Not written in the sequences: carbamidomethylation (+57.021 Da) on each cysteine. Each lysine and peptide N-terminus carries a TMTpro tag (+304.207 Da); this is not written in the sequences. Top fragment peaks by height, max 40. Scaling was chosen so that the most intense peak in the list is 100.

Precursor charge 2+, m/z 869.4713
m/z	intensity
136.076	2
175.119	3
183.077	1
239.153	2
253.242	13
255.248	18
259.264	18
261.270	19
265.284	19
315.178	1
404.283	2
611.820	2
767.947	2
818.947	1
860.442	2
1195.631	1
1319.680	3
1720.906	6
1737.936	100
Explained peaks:
175.119 y1
404.283 b1
1737.936 p
Assignment: VAQNLCQIGQFR (60%)

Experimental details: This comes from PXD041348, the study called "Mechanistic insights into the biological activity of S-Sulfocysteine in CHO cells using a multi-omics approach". Sample origin: Cricetulus griseus. The sample: run type: fraction series; strain: CHO-K1 GS; material: cells; extract: tryptic peptides, high pH reversed-phase fraction; fraction: fraction 4. Enzyme: trypsin. Analysis was carried out on timsTOF Pro.